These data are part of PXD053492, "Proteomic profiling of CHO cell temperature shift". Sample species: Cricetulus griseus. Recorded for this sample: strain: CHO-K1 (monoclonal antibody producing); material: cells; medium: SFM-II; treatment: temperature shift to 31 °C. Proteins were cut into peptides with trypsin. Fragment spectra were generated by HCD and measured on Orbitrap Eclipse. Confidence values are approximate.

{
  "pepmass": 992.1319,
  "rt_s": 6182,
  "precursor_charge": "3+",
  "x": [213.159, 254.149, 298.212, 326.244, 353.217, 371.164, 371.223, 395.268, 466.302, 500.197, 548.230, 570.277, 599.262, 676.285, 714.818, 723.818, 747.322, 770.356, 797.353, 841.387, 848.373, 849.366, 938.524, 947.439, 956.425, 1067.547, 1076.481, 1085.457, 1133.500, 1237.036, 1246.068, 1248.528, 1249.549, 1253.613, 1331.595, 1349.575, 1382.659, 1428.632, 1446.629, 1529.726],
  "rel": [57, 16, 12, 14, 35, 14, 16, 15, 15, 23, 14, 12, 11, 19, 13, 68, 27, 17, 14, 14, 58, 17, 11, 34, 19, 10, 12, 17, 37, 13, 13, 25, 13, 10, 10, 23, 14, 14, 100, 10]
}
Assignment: VIISAPSADAPM[+15.9949]FVMGM[+15.9949]NQDKYDNSLK
Estimated confidence: very weak
Alternatives: VIISAPSADAPMFVM[+15.9949]GM[+15.9949]NQDKYDNSLK (very weak)
Fragment ions, assuming the first: b2 (213.159) | b3 (326.244) | b4-H2O (395.268) | b5-H2O (466.302) | y12++ (714.818) | y22-H2O++ (1237.036) | y22++ (1246.068) | b25-NH3++ (1349.575) | y12 (1428.632)